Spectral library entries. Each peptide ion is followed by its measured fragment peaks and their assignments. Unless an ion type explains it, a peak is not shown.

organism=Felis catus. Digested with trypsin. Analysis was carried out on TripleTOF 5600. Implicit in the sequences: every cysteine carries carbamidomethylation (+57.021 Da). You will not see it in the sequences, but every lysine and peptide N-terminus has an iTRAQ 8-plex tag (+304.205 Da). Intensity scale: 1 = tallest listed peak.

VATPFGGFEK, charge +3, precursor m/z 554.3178
(305.210 m/z, 0.27) (intact tag)
(359.170 m/z, 0.05) (int. PFGG)
(404.277 m/z, 1.00) (b1)
(447.326 m/z, 0.05) (a2)
(451.315 m/z, 0.56) (y1)
(475.313 m/z, 0.51) (b2)
(548.368 m/z, 0.04) (a3)
(562.354 m/z, 0.10) (y2-H2O)
(576.372 m/z, 0.33) (b3)
(580.359 m/z, 0.33) (y2)
(820.488 m/z, 0.05) (b5)
(841.472 m/z, 0.09) (y5)
(877.516 m/z, 0.04) (b6)
(934.524 m/z, 0.09) (b7)
(988.540 m/z, 0.05) (y6)
Assignment confidence: 99%

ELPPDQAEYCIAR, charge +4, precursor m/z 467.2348
(133.043 m/z, 0.24) (Imm-C(cam))
(136.074 m/z, 0.78) (Imm-Y)
(158.091 m/z, 0.21) (y1-NH3)
(175.120 m/z, 0.79) (y1)
(246.156 m/z, 0.38) (y2)
(341.146 m/z, 0.24) (int. PDQ)
(359.234 m/z, 0.48) (y3)
(434.261 m/z, 1.00) (b1)
(519.269 m/z, 0.69) (y4)
(547.328 m/z, 0.38) (b2)
(638.273 m/z, 0.38) (int. PPDQAE)
(811.362 m/z, 0.24) (y6)
(1010.463 m/z, 0.22) (y8)
(1125.507 m/z, 0.38) (y9)
Assignment confidence: 99%

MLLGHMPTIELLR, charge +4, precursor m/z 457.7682
(110.072 m/z, 1.00) (Imm-H)
(158.091 m/z, 0.33) (y1-NH3)
(175.121 m/z, 0.62) (y1)
(243.135 m/z, 0.37) (int. IE)
(288.208 m/z, 0.42) (y2)
(401.292 m/z, 0.29) (y3)
(408.263 m/z, 0.22) (a1)
(436.246 m/z, 0.91) (b1)
(441.241 m/z, 0.23) (int. PTIE)
(512.321 m/z, 0.12) (y4-H2O)
(521.341 m/z, 0.38) (a2)
(530.321 m/z, 0.54) (y4)
(549.335 m/z, 0.58) (b2)
(643.426 m/z, 0.17) (y5)
(662.431 m/z, 0.49) (b3)
(719.433 m/z, 0.54) (b4)
(823.520 m/z, 0.18) (y7-H2O)
(841.537 m/z, 0.33) (y7)
(987.548 m/z, 0.14) (b6)
(1167.651 m/z, 0.08) (b8-H2O)
Assignment confidence: 99%